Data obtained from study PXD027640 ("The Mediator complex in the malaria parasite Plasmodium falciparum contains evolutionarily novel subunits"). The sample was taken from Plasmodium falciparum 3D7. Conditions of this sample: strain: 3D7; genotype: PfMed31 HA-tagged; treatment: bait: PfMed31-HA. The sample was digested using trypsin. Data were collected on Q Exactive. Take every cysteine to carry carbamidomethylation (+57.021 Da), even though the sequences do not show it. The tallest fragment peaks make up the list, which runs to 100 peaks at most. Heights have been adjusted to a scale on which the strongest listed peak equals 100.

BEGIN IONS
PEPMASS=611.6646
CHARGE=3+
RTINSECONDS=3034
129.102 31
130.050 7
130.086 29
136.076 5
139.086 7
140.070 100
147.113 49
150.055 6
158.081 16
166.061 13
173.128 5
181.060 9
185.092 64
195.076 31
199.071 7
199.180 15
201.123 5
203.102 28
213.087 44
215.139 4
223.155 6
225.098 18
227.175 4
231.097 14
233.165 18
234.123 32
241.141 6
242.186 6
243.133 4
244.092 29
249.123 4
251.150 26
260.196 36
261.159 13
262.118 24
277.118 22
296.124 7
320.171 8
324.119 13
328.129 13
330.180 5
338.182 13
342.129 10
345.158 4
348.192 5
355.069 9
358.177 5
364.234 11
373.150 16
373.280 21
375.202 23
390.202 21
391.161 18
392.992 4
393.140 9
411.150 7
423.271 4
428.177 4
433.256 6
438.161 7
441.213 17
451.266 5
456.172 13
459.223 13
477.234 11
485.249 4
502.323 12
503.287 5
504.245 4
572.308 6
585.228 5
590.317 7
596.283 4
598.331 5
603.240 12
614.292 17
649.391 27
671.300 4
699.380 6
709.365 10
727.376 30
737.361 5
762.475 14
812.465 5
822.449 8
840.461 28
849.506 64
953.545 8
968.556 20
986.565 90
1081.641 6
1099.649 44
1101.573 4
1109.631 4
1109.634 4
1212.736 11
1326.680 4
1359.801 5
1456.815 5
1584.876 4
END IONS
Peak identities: {"y1": 147.113, "y2": 260.196, "y3": 373.280, "y4": 502.323, "y5": 649.391, "y6": 762.475, "y7": 849.506, "y8": 986.565, "y9": 1099.649, "y10": 1212.736, "y11": 1359.801, "b2": 231.097, "y1-H2O": 129.102, "y1-NH3": 130.086, "y2-H2O": 242.186, "y8-H2O": 968.556, "y9-H2O": 1081.641, "y12-NH3": 1456.815, "y13-H2O": 1584.876, "b2-H2O": 213.087, "b3-H2O": 342.129, "b4-H2O": 456.172, "b5-H2O": 603.240, "a2": 203.102, "IHS-H2O internal": 320.171, "SIF-H2O internal": 330.180, "IHS internal": 338.182, "SIF internal": 348.192, "IIH internal": 364.234, "ENF-H2O internal": 373.150, "NFI internal": 375.202, "IFE internal": 390.202, "ENF internal": 391.161, "IIHS internal": 451.266, "SIFE internal": 477.234, "HSIF internal": 485.249, "IFEL internal": 503.287, "ENFI internal": 504.245}
Candidate: ETENFIIHSIFELLK (99%)
PTMs: none
Molecular formula: C86H133N19O25
Calculated mass: 1831.9720 Da
Error: -0.0 ppm
Intensity explained: 49%
Bonds covered: 12 of 14
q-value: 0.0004
Protein match: Mannose-6-phosphate isomerase, putative (PF3D7_0801800, Q8IAL6)
Position in protein: 806-820
Organism: Plasmodium falciparum
Measured neutral mass: 1831.972 Da
Order not fixed by the main ion series: E1-T2, E3-N4